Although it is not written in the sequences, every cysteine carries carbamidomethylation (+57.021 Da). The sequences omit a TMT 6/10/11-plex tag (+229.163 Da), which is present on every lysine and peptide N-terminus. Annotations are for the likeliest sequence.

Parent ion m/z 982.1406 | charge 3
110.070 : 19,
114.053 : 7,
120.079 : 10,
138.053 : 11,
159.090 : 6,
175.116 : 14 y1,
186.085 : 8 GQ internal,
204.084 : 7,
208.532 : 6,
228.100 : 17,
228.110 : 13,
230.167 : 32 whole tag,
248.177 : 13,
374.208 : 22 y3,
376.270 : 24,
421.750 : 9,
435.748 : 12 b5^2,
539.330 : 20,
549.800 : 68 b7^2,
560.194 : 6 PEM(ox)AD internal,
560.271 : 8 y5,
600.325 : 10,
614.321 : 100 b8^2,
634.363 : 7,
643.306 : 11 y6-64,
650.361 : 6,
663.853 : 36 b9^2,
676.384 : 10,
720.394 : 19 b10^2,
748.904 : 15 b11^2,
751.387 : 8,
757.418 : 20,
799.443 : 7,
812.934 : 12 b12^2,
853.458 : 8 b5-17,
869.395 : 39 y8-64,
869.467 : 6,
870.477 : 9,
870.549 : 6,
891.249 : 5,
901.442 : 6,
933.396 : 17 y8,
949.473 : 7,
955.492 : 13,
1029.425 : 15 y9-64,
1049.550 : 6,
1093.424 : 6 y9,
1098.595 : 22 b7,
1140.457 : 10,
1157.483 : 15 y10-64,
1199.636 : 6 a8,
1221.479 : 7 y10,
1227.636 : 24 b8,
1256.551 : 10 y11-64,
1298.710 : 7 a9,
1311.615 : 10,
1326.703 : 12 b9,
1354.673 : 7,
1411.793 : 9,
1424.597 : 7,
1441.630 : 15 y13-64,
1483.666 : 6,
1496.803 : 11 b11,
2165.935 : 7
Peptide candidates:
* RVQQEIDEVIGQVQCPEM(ox)ADQAR 0.99
Chemical formula: C118[13C]4H203N36[15N]O43S2 | Backbone bonds with an ion: 13 of 22 | Source protein: Cytochrome P450 (Cyp2d22, Q9JKY7) | Position in protein: 333-355 | Organism: Mus musculus | Precursor neutral mass: 2943.400 Da

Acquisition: The sample derives from Mus musculus. Sample conditions: run type: fraction series; material: striatum; mixed conditions: vehicle + L-dopa and sitagliptin + L-dopa; fraction: fraction 11. Protease used: trypsin. Spectra from Orbitrap Exploris 240, fragmentation method HCD.